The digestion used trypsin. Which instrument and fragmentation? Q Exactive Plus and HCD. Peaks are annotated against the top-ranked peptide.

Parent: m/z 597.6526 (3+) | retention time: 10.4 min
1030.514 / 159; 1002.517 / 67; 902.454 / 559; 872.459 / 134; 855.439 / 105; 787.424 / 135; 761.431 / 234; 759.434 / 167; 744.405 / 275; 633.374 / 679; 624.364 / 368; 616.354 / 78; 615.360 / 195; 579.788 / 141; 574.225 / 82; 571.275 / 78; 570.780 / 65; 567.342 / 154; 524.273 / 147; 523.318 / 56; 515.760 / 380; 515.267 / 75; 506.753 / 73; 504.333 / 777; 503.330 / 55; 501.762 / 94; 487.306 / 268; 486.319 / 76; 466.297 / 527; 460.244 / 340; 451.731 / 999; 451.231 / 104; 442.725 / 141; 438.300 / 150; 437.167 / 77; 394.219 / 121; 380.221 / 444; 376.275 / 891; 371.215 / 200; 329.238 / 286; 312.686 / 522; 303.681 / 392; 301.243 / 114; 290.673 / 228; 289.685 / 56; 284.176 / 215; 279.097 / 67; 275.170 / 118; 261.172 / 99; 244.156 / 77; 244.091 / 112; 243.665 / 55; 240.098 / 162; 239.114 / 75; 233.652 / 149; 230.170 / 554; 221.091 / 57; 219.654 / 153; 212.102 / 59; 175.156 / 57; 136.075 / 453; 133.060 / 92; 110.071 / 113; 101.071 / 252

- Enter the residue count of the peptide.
  A total of 11 residues.

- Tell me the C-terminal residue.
  Lysine [K].

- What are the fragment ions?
  376.275: y1+
504.333: y2+
633.374: y3+
761.431: y4+
329.238: b1+
466.297: b2+
233.652: b2++
567.342: b3+
284.176: b3++
624.364: b4+
312.686: b4++
787.424: b5+
394.219: b5++
902.454: b6+
451.731: b6++
1030.514: b7+
515.760: b7++
579.788: b8++
486.319: y2-H2O+
487.306: y2-NH3+
244.156: y2-NH3++
615.360: y3-H2O+
616.354: y3-NH3+
744.405: y4-NH3+
872.459: y5-NH3+
275.170: b3-H2O++
303.681: b4-H2O++
442.725: b6-H2O++
506.753: b7-H2O++
570.780: b8-H2O++
571.275: b8-NH3++
301.243: a1+
438.300: a2+
759.434: a5+
1002.517: a7+
221.091: int GY
239.114: int HT
244.091: int DQ
279.097: int YD
437.167: int TGYD
101.071: imm(Q)
110.071: imm(H)
136.075: imm(Y)
230.170: tag ion

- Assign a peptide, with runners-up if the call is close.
  [TMT6plex]-VHTGYDQQEQK[TMT6plex]
Posterior probability: 99%

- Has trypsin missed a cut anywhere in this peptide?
  No site was missed.

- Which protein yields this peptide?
  non-specific serine/threonine protein kinase (PAK4, A0A8V0Y955), residues 125 to 135.

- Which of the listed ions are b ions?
  b1, b2, b3, b4, b5, b6, b7 and b8.

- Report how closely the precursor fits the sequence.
  The calculated m/z comes out at 597.6528, for an error of -0.3 ppm.